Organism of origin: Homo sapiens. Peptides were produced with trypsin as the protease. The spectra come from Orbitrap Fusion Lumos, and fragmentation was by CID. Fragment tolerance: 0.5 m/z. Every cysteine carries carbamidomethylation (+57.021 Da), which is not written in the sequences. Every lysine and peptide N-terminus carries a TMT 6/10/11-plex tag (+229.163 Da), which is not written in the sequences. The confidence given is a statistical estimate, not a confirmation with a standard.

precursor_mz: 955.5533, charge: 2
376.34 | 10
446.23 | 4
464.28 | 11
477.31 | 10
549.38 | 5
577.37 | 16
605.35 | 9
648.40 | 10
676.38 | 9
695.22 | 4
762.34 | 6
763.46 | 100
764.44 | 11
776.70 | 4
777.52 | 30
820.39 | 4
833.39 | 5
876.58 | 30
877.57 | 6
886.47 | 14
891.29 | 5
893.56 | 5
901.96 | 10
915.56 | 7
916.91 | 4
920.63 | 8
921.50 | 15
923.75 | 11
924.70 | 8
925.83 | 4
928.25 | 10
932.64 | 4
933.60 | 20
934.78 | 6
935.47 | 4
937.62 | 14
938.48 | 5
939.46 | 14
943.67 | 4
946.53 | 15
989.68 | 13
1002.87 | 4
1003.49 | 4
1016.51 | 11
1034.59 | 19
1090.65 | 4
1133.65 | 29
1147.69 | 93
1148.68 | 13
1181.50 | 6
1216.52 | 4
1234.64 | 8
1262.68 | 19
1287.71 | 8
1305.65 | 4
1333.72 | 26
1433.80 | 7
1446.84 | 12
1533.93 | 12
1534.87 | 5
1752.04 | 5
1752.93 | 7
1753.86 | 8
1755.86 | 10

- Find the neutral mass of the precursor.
  From (m/z − 1.00728) × 2 we get 1909.092 Da.

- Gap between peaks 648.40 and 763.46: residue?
  The spacing comes out at 115.06. That corresponds to aspartate (D), residue mass 115.03.

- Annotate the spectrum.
  376.34 y1; 477.31 y2; 605.35 y3; 676.38 y4; 777.52 y5; 876.58 y6; 989.68 y7; 1090.65 y8; 1147.69 y9; 1262.68 y10; 1333.72 y11; 1446.84 y12; 1533.93 y13; 464.28 b2; 577.37 b3; 648.40 b4; 763.46 b5; 820.39 b6; 921.50 b7; 1034.59 b8; 1133.65 b9; 1234.64 b10; 1305.65 b11; 1433.80 b12; 1534.87 b13; 446.23 b2-H2O; 1016.51 b8-H2O; 1287.71 b11-H2O; 549.38 a3; 893.56 a7; 946.53 precursor-H2O²⁺; 764.44 b5+i; 877.57 y6+i; 1148.68 y9+i

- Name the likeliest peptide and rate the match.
  FSLADGTIVTAQTK
Confidence: 0.99

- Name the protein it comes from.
  Nuclear receptor coactivator 3 (NCOA3, Q9Y6Q9), residues 335 to 348.